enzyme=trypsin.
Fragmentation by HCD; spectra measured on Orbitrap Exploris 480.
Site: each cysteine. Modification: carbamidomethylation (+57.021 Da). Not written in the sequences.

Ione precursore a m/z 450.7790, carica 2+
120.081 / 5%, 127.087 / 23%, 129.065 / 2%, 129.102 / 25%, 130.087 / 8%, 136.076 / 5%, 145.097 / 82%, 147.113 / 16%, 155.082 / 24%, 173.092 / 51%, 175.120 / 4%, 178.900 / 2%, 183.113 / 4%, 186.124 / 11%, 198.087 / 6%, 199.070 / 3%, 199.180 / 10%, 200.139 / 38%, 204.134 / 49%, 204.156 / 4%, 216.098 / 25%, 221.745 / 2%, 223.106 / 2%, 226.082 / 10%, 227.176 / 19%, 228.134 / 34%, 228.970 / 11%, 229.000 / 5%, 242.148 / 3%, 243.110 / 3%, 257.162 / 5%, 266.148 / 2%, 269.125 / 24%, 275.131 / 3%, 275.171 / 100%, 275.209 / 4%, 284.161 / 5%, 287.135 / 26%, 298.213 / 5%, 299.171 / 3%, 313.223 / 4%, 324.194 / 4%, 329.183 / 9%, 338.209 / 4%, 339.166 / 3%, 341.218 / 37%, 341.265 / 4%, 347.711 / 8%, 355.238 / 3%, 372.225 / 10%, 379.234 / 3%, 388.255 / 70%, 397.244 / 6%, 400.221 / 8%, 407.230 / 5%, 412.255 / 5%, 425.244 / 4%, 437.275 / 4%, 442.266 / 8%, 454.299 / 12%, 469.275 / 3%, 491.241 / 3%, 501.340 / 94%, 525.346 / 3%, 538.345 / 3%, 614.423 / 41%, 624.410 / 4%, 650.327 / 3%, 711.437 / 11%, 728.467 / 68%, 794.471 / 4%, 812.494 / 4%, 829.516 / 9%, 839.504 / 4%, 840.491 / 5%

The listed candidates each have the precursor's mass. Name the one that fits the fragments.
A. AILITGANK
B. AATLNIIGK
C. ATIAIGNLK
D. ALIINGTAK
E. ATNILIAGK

Answer: E
Matched b and y ions stand at 3 for A, 3 for B, 4 for C, 4 for D and 11 for E.

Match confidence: 99%
Fragment annotation: int AG 129.065, y1-H2O 129.102, y1-NH3 130.087, a2 145.097, y1 147.113, b2-H2O 155.082, b2 173.092, y2-H2O 186.124, int TN-H2O 198.087, int IL-CO 199.180, int NI-CO 200.139, y2 204.134, int TN 216.098, int IL 227.176, int NI 228.134, int IAG 242.148, y3-H2O 257.162, b3-H2O 269.125, y3 275.171, b3 287.135, int LIA 298.213, int TNI 329.183, int NIL 341.218, a4 372.225, y4 388.255, b4 400.221, prec-NH3²⁺ 442.266, int NILI 454.299, y5 501.340, y6 614.423, y7-NH3 711.437, y7 728.467, y8-NH3 812.494, y8 829.516